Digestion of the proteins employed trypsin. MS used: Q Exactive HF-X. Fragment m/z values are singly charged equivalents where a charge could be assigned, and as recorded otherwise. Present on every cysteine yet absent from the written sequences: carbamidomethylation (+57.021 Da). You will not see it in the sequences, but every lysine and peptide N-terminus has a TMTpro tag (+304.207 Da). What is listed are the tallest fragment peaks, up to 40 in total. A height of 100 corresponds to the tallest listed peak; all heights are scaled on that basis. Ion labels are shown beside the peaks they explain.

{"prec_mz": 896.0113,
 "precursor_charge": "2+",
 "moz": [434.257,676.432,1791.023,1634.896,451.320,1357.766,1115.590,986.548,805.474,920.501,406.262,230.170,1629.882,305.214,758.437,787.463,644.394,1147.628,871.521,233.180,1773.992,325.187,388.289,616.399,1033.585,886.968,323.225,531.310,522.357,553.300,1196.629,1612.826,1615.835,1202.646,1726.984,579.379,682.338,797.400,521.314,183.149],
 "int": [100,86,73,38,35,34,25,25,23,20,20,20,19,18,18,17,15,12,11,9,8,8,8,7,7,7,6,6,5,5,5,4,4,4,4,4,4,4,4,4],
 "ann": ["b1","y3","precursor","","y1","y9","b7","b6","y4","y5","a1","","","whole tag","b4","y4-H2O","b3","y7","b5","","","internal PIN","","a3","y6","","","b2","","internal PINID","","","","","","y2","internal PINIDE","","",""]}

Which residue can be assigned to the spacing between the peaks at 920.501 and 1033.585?
The difference is 113.084, which corresponds to leucine or isoleucine (L/I), residue mass 113.084.

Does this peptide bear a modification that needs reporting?
No, none to report.

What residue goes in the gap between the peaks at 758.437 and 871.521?
The separation is 113.084, consistent with leucine or isoleucine (L/I) at residue mass 113.084.

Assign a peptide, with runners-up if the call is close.
EPINIDEPQK
How sure: 0.99
Runners-up: none

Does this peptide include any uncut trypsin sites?
No.

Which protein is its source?
Transcription intermediary factor 1-beta isoform X1 (TRIM28, A0A9F2WBQ6), residues 808 to 817.

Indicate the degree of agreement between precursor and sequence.
The calculated m/z comes out at 896.0108, for an error of +0.5 ppm.

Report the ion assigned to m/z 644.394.
m/z 644.394: b3, the first 3 residues (EPI), charge 1+.